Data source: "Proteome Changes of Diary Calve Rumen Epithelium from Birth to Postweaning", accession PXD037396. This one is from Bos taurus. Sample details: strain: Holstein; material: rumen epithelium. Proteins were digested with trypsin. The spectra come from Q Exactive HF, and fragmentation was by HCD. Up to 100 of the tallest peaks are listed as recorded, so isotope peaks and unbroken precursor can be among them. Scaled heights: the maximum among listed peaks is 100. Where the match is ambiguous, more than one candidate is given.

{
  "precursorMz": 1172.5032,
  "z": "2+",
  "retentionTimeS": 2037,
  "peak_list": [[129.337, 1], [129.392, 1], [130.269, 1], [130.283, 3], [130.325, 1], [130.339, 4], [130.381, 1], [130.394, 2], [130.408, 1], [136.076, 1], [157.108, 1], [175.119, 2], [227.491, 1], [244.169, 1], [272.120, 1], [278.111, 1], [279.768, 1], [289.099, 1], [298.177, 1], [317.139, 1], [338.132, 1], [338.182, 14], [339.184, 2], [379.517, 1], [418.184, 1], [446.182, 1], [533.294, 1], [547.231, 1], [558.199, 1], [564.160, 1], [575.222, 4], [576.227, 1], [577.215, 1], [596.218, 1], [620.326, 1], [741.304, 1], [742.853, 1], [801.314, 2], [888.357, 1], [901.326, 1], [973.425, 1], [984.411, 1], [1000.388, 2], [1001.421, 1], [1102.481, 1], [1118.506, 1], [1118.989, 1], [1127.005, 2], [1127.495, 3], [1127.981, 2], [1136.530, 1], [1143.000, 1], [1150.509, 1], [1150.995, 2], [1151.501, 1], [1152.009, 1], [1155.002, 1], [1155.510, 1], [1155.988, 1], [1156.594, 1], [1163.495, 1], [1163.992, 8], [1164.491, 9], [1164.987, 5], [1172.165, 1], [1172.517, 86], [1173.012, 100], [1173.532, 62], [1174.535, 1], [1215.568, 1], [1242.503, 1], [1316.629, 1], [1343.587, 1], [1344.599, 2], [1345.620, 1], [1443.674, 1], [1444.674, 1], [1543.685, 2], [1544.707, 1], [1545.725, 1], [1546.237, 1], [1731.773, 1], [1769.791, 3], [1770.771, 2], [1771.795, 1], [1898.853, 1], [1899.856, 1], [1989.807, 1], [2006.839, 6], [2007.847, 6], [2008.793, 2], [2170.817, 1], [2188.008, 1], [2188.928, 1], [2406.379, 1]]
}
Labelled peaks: 175.119 is y1, 338.182 is y2, 741.304 is y5, 901.326 is y6, 1000.388 is y7, 1242.503 is y9, 1343.587 is y10, 1543.685 is y12, 1769.791 is y14, 1898.853 is y15, 317.139 is b2, 446.182 is b3, 575.222 is b4, 801.314 is b6, 888.357 is b7, 1001.421 is b8, 1102.481 is b9, 1215.568 is b10, 1344.599 is b11, 1443.674 is b12, 1731.773 is b14, 2006.839 is b16, 157.108 is y1-18, 596.218 is y4-17, 558.199 is b4-17, 984.411 is b8-17, 1989.807 is b16-17, 418.184 is a3, 547.231 is a4, 1163.495 is precursor-18^2+, 1163.992 is precursor-17^2+, 289.099 is int C[+57.0215]Q, 136.076 is imm Y, 339.184 is y2 isotope, 576.227 is b4 isotope, 1164.491 is precursor-17^2+ isotope, 1164.987 is precursor-17^2+ 2nd isotope, 1444.674 is b12 isotope, 1899.856 is y15 isotope, 2007.847 is b16 isotope
Best hit: RC[+57.0215]EEPESLTLEVC[+57.0215]QC[+57.0215]DYR (99%)
Formula: C94H150N28O36S3
Theoretical neutral mass: 2342.9930 Da
Mass error: -0.5 ppm
Backbone bonds with an ion: 14 of 17
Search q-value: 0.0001
Protein: Desmoglein 3 (DSG3, E1BM91)
Position in protein: 575-592
Order not fixed by the main ion series: R1-C2, P5-E6, C15-D16